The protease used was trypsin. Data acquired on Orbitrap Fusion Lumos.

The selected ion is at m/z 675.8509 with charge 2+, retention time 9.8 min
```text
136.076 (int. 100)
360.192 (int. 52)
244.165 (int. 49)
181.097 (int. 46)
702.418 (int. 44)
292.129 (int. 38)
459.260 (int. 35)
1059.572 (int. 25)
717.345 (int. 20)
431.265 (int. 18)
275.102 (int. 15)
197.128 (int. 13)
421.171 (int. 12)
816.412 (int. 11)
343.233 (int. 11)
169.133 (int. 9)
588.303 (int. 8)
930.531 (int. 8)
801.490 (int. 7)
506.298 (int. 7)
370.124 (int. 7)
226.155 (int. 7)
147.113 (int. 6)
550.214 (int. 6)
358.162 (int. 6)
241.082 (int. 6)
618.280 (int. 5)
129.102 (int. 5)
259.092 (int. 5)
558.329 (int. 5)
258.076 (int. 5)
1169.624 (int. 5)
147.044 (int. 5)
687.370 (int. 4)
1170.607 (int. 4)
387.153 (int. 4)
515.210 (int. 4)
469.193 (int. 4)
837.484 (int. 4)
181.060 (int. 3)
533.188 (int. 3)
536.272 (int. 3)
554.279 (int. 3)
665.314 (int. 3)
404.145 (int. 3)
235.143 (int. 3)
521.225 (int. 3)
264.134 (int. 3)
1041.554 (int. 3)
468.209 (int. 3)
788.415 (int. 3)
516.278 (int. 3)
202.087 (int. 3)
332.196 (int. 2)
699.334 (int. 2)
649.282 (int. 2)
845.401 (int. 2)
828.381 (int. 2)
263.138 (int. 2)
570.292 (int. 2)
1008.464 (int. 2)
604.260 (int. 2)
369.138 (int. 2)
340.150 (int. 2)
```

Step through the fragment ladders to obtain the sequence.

Precursor record: m/z 675.8509 | charge 2+ | neutral mass 1349.687 Da.

y ions in order from the C-terminus, measured from water plus a proton (19.018):
y1 147.113: +128.095 = K
y2 244.165: +97.052 = P
y3 343.233: +99.068 = V
y4 506.298: +163.065 = Y
y6 702.418: +196.120 = a mass that would fit P + V
y7 801.490: +99.072 = V
y8 930.531: +129.041 = E
y9 1059.572: +129.041 = E
Final y -> MH+: 291.12 = a mass that would fit Q + Y

From a start of one proton (1.007), the b ions read from the N-terminal end:
b2 292.129: +291.122 = a mass that would fit Q + Y
b3 421.171: +129.042 = E
b4 550.214: +129.043 = E
b5 649.282: +99.068 = V
b7 845.401: +196.119 = a mass that would fit P + V
b8 1008.464: +163.063 = Y
Gap between the last b ion and the whole peptide (MH+, less water): 324.22 = a gap of unknown composition

What the steps support is <gap 291.122>EEV<gap 196.119>YVPK; they leave the rest open.

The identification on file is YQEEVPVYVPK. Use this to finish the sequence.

Gap 291.122 -> YQ (291.122)
Gap 196.119 -> PV (196.121)
Calculated mass 1349.687 Da; observed 1349.687 Da.

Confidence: very high
Annotation: 129.102 is y1-H2O | 136.076 is Imm-Y | 147.113 is y1 | 169.133 is int(VP-CO) | 197.128 is int(VP) | 226.155 is y2-H2O | 235.143 is int(VY-CO) | 241.082 is int(EE-H2O) | 244.165 is y2 | 259.092 is int(EE) | 263.138 is int(VY) | 264.134 is a2 | 275.102 is b2-NH3 | 292.129 is b2 | 340.150 is int(EEV-H2O) | 343.233 is y3 | 358.162 is int(EEV) | 360.192 is int(PVY) | 369.138 is int(QEE-H2O) | 387.153 is int(QEE) | 404.145 is b3-NH3 | 421.171 is b3 | 459.260 is int(VPVY) | 506.298 is y4 | 533.188 is b4-NH3 | 550.214 is b4 | 649.282 is b5 | 702.418 is y6 | 801.490 is y7 | 828.381 is b7-NH3 | 845.401 is b7 | 930.531 is y8 | 1008.464 is b8 | 1041.554 is y9-H2O | 1059.572 is y9 | 1169.624 is y10-H2O | 1170.607 is y10-NH3